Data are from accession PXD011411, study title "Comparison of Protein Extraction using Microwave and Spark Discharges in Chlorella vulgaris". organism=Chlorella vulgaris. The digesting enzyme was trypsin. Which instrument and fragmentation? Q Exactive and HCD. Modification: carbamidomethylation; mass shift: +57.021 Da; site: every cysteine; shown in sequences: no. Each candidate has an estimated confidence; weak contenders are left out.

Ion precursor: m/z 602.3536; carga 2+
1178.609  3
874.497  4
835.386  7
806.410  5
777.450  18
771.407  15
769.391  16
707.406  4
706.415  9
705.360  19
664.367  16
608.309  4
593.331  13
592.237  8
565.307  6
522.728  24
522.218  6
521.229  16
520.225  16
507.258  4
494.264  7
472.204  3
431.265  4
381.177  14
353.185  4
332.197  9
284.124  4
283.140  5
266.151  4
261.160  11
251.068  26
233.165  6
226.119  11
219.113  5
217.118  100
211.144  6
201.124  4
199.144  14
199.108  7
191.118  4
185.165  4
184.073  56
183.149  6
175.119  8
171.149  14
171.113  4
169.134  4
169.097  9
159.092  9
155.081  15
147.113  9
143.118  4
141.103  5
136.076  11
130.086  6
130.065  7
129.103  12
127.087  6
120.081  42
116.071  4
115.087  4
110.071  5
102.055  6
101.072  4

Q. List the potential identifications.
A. APPADLVIPIPT
Probability: 99%

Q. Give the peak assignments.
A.
102.055	y(1)-H2O
141.103	a(2)
169.097	b(2)
199.108	y(2)-H2O
217.118	y(2)
266.151	b(3)
284.124	PAD internal
381.177	PPAD internal
494.264	PPADL internal
593.331	PPADLV internal
664.367	b(7)
777.450	b(8)
874.497	b(9)